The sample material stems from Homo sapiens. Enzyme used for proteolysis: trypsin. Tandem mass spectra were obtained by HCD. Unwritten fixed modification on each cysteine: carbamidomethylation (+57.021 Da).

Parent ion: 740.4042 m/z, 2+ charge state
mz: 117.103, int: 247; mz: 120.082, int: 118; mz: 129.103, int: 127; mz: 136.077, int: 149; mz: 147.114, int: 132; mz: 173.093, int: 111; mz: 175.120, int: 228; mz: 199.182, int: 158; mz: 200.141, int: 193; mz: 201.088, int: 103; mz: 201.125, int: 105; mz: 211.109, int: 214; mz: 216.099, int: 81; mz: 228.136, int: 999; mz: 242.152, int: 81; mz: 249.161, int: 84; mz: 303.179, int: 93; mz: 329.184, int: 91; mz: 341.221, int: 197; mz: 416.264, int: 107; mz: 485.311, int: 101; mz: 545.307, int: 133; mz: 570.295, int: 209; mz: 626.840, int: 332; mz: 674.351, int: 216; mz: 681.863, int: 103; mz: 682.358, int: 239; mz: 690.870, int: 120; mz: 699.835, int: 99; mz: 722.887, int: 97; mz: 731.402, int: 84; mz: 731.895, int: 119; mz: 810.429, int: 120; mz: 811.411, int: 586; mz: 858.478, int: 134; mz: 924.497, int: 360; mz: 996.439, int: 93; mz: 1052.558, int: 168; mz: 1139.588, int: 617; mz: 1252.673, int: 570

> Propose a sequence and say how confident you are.
VQISQLHQ(deam)EIQR
Confidence in the match: 99%

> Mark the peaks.
175.120 y1, 200.141 a2, 201.125 int. IS, 211.109 b2-NH3, 216.099 int. SQ, 228.136 b2, 242.152 int. QI, 303.179 y2, 329.184 int. QIS, 341.221 b3, 416.264 y3, 545.307 y4, 570.295 y9++, 626.840 y10++, 674.351 y5, 681.863 y11-H2O++, 682.358 y11-NH3++, 690.870 y11++, 731.402 parent-H2O++, 731.895 parent-NH3++, 811.411 y6, 924.497 y7, 1052.558 y8, 1139.588 y9, 1252.673 y10

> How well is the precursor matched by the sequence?
That is an error of +6.6 ppm, since the calculated m/z is 740.3993.

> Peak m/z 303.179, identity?
Assignment for m/z 303.179: y2, i.e. the last 2 residues (QR), charge 1+.

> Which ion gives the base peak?
m/z 228.136, ion b2, the first 2 residues (VQ), charge 1+.